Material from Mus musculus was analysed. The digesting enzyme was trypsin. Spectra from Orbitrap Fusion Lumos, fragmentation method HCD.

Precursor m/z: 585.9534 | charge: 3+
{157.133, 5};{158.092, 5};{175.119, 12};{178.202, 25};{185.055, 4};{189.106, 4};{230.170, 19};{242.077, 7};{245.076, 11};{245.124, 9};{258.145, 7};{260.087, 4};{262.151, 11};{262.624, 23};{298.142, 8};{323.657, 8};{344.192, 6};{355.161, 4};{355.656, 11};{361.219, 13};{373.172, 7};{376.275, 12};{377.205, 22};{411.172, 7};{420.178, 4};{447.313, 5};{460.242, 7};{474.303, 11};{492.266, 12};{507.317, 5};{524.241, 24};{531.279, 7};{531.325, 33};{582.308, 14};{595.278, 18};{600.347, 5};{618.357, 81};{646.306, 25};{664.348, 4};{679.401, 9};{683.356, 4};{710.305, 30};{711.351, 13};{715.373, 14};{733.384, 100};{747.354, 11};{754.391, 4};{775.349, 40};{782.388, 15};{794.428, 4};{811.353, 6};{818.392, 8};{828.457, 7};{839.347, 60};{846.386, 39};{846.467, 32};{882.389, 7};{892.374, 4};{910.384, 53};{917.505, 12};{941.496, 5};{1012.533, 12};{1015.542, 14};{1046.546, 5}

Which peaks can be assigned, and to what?
175.12,y1 +R
262.15,y2 +S
361.22,y3 +V
474.30,y4 +L
531.33,y5 +G
618.36,y6 +S
733.38,y7 +D
846.47,y8 +L
917.51,y9 +A
1046.55,y10 +E
377.21,b1 +(tmt)-M(ox)
524.24,b2 +M(ox)
595.28,b3 +A
710.31,b4 +D
839.35,b5 +E
910.38,b6 +A
158.09,y1-NH3
245.12,y2-NH3
344.19,y3-NH3
600.35,y6-H2O
715.37,y7-H2O
828.46,y8-H2O
460.24,b2-CH4SO
531.28,b3-CH4SO
646.31,b4-CH4SO
775.35,b5-CH4SO
846.39,b6-CH4SO
892.37,b6-H2O
811.35,a5
882.39,a6
242.08,internal-DSG-H2O
245.08,internal-DE
258.15,internal-SGL
260.09,internal-DSG
373.17,internal-LDSG
230.17,cleaved tag

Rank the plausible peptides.
(tmt)-M(ox)M(ox)ADEALDSGLVSR
Estimated probability: 99%